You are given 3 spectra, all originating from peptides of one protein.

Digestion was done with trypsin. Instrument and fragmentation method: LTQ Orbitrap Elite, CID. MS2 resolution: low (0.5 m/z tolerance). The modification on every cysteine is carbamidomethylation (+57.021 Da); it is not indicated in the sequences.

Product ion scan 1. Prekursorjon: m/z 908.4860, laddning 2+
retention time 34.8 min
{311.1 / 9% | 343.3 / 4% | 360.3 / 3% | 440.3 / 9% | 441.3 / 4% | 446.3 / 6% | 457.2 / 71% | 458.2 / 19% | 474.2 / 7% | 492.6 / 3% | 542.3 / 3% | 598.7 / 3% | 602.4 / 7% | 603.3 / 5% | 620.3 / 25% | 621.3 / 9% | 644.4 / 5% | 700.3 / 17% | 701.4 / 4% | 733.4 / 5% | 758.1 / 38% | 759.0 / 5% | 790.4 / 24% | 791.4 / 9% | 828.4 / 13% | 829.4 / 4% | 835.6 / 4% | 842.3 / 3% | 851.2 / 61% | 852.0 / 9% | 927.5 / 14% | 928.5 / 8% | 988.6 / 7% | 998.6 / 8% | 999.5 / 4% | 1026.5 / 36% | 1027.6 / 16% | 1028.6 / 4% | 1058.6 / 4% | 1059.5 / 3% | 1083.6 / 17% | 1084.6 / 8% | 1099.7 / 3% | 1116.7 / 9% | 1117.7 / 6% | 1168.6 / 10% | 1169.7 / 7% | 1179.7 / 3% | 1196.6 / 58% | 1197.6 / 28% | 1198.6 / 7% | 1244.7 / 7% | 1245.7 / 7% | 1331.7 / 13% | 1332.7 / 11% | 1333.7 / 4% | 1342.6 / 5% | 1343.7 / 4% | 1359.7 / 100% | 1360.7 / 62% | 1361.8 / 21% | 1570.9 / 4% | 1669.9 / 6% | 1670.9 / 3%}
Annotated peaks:
mz,ion
360.3,y_3 +NVK
457.2,y_4 +P
620.3,y_5 +Y
733.4,y_6 +L
790.4,y_7 +G
988.6,y_9 +VV
1116.7,y_10 +Q
758.1,y_13++ +RIE
851.2,y_15++ +AD
458.2,b_4
700.3,b_6 +IE
828.4,b_7 +Q
927.5,b_8 +V
1026.5,b_9 +V
1083.6,b_10 +G
542.3,b_10++
1196.6,b_11 +L
1359.7,b_12 +Y
1570.9,b_14 +PN
1669.9,b_15 +V
343.3,y_3-NH3
602.4,y_5-H2O
1099.7,y_10-NH3
1179.7,b_11-NH3
1342.6,b_12-NH3
998.6,a_9
1168.6,a_11
1331.7,a_12
440.3,y_4-NH3 or b_4-H2O
621.3,y_5 iso1
701.4,b_6 iso1
791.4,y_7 iso1
829.4,b_7 iso1
928.5,b_8 iso1
1027.6,b_9 iso1
1084.6,b_10 iso1
1117.7,y_10 iso1
1197.6,b_11 iso1
1343.7,b_12-NH3 iso1
1360.7,b_12 iso1
1670.9,b_15 iso1
Candidates, best first:
1. DADRIEQVVGLYPNVK (prob. 0.99)

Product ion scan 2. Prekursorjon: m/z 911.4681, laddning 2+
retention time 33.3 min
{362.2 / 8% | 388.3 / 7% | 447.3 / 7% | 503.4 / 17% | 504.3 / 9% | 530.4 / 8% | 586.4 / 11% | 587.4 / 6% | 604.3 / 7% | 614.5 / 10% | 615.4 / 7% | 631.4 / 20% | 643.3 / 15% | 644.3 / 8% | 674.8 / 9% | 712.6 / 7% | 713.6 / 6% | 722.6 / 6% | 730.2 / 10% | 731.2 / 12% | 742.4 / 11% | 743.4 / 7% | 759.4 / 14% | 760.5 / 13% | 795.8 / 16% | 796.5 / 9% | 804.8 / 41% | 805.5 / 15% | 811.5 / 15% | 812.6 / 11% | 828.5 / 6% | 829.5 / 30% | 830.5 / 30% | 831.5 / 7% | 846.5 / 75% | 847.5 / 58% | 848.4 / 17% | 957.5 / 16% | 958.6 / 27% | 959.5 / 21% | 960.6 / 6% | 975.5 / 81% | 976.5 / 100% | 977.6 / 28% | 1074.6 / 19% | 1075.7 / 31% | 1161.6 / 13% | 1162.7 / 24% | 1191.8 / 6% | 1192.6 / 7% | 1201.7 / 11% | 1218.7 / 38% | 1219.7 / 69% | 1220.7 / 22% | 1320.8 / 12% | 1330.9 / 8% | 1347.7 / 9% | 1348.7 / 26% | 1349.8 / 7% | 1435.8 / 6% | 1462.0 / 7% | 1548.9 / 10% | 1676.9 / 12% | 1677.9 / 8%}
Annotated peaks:
mz,ion
388.3,y_3 +LQK
503.4,y_4 +D
631.4,y_5 +Q
759.4,y_6 +Q
846.5,y_7 +S
975.5,y_8 +E
1074.6,y_9 +V
1161.6,y_10 +S
1218.7,y_11 +G
1347.7,y_12 +E
731.2,y_13++ +L
804.8,y_14++ +F
362.2,b_3 +TIF
604.3,b_5 +LE
976.5,b_9
1191.8,b_11 +SQ
614.5,y_5-NH3
742.4,y_6-NH3
828.5,y_7-H2O
957.5,y_8-H2O
1201.7,y_11-NH3
586.4,b_5-H2O
643.3,b_6-H2O
829.5,b_8-H2O
958.6,b_9-H2O
447.3,a_4
644.3,b_6-H2O iso1
743.4,y_6-NH3 iso1
977.6,b_9 iso1
Candidates, best first:
1. TIFLEGSVESQQDLQK (prob. 0.99)

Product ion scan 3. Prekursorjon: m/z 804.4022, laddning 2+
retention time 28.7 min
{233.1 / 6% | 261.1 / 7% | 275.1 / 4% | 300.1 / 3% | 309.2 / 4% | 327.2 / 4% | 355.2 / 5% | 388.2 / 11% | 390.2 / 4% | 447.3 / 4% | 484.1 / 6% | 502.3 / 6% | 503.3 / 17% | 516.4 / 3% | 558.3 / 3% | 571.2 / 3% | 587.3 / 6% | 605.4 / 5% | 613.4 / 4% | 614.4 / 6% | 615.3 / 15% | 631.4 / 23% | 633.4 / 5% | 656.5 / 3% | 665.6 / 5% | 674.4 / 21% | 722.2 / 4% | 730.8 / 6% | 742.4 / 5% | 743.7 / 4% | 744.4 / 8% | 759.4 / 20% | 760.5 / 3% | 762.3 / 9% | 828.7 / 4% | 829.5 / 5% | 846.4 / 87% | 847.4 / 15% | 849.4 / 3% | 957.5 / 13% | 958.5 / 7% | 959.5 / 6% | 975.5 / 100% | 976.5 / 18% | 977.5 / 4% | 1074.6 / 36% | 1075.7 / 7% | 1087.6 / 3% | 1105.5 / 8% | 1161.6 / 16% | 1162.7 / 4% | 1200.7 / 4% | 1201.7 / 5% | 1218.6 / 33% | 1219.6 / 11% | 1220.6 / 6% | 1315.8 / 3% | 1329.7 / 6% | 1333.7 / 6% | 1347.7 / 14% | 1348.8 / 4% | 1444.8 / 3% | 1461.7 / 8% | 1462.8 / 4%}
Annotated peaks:
mz,ion
275.1,y_2 +QK
388.2,y_3 +L
503.3,y_4 +D
631.4,y_5 +Q
759.4,y_6 +Q
846.4,y_7 +S
975.5,y_8 +E
1074.6,y_9 +V
1161.6,y_10 +S
1218.6,y_11 +G
1347.7,y_12 +E
674.4,y_12++
261.1,b_2 +FL
390.2,b_3 +E
447.3,b_4 +G
633.4,b_6 +SV
762.3,b_7 +E
849.4,b_8 +S
977.5,b_9 +Q
1105.5,b_10 +Q
1333.7,b_12 +DL
1461.7,b_13 +Q
613.4,y_5-H2O
614.4,y_5-NH3
742.4,y_6-NH3
957.5,y_8-H2O
1200.7,y_11-H2O
1201.7,y_11-NH3
1329.7,y_12-H2O
516.4,b_5-H2O
615.3,b_6-H2O
744.4,b_7-H2O
1087.6,b_10-H2O
1444.8,b_13-NH3
233.1,a_2
605.4,a_6
760.5,y_6 iso1
847.4,y_7 iso1
976.5,y_8 iso1
1075.7,y_9 iso1
1162.7,y_10 iso1
1219.6,y_11 iso1
1348.8,y_12 iso1
1462.8,b_13 iso1
Candidates, best first:
1. FLEGSVESQQDLQK (prob. 0.99)

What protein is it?
Protein transporter, outer bacterial membrane secretin (Secretin) family (MXAN_3106, Q1D7R4, Myxococcus xanthus).

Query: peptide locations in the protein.
DADRIEQVVGLYPNVK (137-152), TIFLEGSVESQQDLQK (189-204), FLEGSVESQQDLQK (191-204).

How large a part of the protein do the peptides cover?
Coverage: 32 of 482 residues, 7%.